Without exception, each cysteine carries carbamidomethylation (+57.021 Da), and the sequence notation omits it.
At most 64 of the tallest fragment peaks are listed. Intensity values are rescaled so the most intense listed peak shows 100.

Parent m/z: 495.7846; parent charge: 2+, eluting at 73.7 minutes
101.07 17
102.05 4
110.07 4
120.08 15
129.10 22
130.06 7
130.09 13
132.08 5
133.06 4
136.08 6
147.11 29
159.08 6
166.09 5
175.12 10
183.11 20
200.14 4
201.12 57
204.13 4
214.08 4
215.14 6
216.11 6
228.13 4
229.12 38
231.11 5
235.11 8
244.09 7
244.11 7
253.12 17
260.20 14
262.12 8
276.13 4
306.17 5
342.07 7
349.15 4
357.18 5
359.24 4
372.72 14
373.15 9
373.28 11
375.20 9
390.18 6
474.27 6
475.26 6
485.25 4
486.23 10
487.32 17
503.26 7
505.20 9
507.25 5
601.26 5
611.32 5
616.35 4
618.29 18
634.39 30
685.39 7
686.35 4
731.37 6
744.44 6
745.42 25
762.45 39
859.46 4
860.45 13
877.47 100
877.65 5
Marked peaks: 147.11 is y1 +K, 260.20 is y2 +L, 373.28 is y3 +L, 487.32 is y4 +N, 634.39 is y5 +F, 762.45 is y6 +Q, 877.47 is y7 +D, 229.12 is b2 +ID, 357.18 is b3 +Q, 618.29 is b5 +FN, 731.37 is b6 +L, 129.10 is y1-H2O, 130.09 is y1-NH3, 745.42 is y6-NH3, 859.46 is y7-H2O, 860.45 is y7-NH3, 486.23 is b4-H2O, 601.26 is b5-NH3, 201.12 is a2, 200.14 is NL-CO internal, 228.13 is NL internal, 244.09 is DQ internal, 262.12 is FN internal, 276.13 is QF internal, 375.20 is FNL internal, 390.18 is QFN internal, 503.26 is QFNL internal, 505.20 is DQFN internal, 101.07 is imm Q, 120.08 is imm F
Top candidate: IDQFNLLK
Confidence in the match: 0.99
Mods: none | Molecular formula: C46H75N11O13 | Theoretical neutral mass: 989.5546 Da | Intensity explained: 71% | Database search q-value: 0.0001 | From protein: NAD(P)H-quinone oxidoreductase subunit 4L, chloroplastic (ndhE, P06260) | Protein's organism: Marchantia polymorpha | Residues whose order the peaks leave open: none

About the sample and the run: The specimen is from Marchantia polymorpha. Recorded for this sample: run type: fraction series; material: thallus with rhizoids; pooled conditions: Tak-1, Tak-2, Mpfer-1, Mpmri-1; extract: strong cation exchange fractionation; fraction: SCX fraction 6. Digestion of the proteins employed trypsin. Data were collected with HCD fragmentation on Q Exactive Plus.